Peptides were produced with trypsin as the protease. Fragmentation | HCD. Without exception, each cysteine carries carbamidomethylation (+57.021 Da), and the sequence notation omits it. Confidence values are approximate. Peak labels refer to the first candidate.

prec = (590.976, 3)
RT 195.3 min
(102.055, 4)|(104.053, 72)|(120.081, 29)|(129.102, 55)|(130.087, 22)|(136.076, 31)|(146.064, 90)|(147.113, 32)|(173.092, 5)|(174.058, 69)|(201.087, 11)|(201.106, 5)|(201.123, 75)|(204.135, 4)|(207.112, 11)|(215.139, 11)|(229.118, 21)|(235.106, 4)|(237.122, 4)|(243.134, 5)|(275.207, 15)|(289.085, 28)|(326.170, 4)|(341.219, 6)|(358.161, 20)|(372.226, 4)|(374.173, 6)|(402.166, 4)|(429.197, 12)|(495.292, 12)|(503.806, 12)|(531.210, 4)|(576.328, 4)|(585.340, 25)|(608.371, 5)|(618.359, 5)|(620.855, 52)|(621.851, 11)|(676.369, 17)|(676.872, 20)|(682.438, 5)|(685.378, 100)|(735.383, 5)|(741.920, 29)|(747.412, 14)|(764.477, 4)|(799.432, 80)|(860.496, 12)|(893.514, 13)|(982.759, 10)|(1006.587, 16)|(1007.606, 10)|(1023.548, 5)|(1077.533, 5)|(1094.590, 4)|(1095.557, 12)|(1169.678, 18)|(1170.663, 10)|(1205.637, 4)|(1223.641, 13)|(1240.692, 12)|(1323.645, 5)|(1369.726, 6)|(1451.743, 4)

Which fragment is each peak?
147.113: y1+ | 275.207: y2+ | 495.292: y4+ | 608.371: y5+ | 764.477: y6+ | 893.514: y7+ | 503.806: y8++ | 1169.678: y9+ | 585.340: y9++ | 1240.692: y10+ | 620.855: y10++ | 685.378: y11++ | 741.920: y12++ | 799.432: y13++ | 174.058: b1+ | 289.085: b2+ | 402.166: b3+ | 531.210: b4+ | 129.102: y1-H2O+ | 130.087: y1-NH3+ | 576.328: y9-H2O++ | 676.369: y11-H2O++ | 146.064: a1+ | 374.173: a3+ | 173.092: int. EA-CO | 201.087: int. EA | 201.123: int. DI-CO | 207.112: int. AY-CO | 215.139: int. IE-CO | 229.118: int. DI | 235.106: int. AY | 243.134: int. IE | 358.161: int. DIE | 429.197: int. DIEA | 102.055: imm E | 104.053: imm M | 136.076: imm Y | 676.872: y11-H2O++ isotope

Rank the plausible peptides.
[Acetyl]-MDIEAYLERIGYKK (very high, 99%)

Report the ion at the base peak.
m/z 685.378 is identified as y11++, representing the last 11 residues (EAYLERIGYKK), charge 2+.

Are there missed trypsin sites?
2: after R9 and K13.